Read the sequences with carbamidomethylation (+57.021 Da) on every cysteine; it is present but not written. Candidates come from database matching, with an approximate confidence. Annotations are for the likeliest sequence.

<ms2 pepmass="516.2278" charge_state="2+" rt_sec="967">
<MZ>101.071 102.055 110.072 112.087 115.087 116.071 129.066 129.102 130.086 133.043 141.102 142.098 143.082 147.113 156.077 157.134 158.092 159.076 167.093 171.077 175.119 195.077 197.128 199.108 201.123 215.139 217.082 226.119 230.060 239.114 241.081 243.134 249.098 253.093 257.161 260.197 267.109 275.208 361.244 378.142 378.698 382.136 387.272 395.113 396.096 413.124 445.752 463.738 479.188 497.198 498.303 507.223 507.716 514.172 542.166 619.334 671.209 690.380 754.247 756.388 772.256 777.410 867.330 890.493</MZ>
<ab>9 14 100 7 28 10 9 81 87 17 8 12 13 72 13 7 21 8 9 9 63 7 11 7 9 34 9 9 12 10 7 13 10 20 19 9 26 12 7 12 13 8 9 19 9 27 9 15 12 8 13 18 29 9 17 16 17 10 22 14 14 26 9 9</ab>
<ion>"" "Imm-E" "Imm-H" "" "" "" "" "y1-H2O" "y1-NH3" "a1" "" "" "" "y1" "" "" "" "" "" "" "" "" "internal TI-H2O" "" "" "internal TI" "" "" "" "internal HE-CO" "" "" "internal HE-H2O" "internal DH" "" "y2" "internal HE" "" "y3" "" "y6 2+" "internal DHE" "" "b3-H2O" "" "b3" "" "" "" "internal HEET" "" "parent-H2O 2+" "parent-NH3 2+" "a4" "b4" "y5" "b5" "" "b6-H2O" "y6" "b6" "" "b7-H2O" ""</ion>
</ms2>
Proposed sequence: CDHEETIK
ID confidence: high, 99%
Chemical formula: C41H66N12O17S | Cleavages seen: 6 of 7 | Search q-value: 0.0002 | Measured neutral mass: 1030.441 Da | Residues whose order the peaks leave open: C1-D2

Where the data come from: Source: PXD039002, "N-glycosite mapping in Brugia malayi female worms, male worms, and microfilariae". Sample species: Brugia malayi. Sample conditions: material: microfilariae; time: microfilariae; treatment: PNGase F deglycosylation in 18O water; extract: total tryptic peptides (no enrichment). The sample was digested using trypsin. Setup: Q Exactive, HCD.